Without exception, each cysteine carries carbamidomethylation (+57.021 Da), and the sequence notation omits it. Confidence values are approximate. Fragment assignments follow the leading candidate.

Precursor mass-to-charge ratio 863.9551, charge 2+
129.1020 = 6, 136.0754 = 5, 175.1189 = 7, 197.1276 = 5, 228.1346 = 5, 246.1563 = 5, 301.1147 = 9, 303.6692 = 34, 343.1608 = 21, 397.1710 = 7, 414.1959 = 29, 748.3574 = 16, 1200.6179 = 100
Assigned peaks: y1 175.12; y2 246.16; y7 748.36; y11 1200.62; b2 228.13; b3 343.16; b4 414.20; b4-NH3 397.17; internal NDA 301.11
Potential peptides:
1. LNDALPELLASQTDAR, probable
Mods: none; Chemical formula: C73H123N21O27; Monoisotopic mass: 1725.8897 Da; Share of listed intensity explained: 80%; Cleavages seen: 7 of 15; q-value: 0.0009; Order not fixed by the main ion series: L1-N2, P6-L9, A10-D14

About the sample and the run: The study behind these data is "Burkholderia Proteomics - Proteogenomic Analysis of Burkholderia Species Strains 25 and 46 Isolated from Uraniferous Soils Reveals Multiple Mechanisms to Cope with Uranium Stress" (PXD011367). Species sampled: Burkholderia sp. H5.7(2011). The digestion used trypsin. MS/MS acquired on Q Exactive.